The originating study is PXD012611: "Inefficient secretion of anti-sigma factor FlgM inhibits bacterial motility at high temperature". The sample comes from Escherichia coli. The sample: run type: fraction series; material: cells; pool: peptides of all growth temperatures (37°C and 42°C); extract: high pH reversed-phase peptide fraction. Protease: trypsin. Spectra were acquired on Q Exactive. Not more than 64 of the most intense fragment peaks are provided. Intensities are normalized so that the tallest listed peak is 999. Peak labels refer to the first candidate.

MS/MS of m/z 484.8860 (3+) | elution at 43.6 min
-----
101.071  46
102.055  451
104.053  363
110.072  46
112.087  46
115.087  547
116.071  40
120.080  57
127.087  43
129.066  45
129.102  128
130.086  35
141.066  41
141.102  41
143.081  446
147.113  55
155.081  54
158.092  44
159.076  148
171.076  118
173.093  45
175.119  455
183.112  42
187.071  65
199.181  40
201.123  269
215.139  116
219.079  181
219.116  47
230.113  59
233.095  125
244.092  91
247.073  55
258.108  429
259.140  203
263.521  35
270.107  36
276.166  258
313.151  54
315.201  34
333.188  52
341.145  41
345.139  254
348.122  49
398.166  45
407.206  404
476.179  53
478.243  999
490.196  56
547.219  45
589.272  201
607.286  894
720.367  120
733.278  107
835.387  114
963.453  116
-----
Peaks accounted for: internal-GA-CO at 101.071; imm. E at 102.055; imm. M at 104.053; imm. R-NH3 at 112.087; a2 at 115.087; internal-GA at 129.066; internal-TG-H2O at 141.066; b2 at 143.081; y1-NH3 at 158.092; internal-TG at 159.076; y1 at 175.119; internal-AD at 187.071; internal-DM-CO at 219.079; a3 at 230.113; internal-MT at 233.095; internal-GAD at 244.092; internal-DM at 247.073; b3 at 258.108; y2-NH3 at 259.140; y2 at 276.166; internal-TGAD at 345.139; internal-DMT at 348.122; y3 at 407.206; y4 at 478.243; b5 at 490.196; b6 at 547.219; y5-H2O at 589.272; y5 at 607.286; y6 at 720.367; b8 at 733.278; y9 at 963.453
ID: AADMTGADIEAMTR (99%)
Modifications: none
Formula: C57H97N17O23S2
Calculated monoisotopic mass: 1451.6385 Da
Explained intensity: 82%
Backbone bonds with an ion: 10 of 13
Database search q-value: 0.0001
Residues whose order the peaks leave open: M4-T5, A7-D8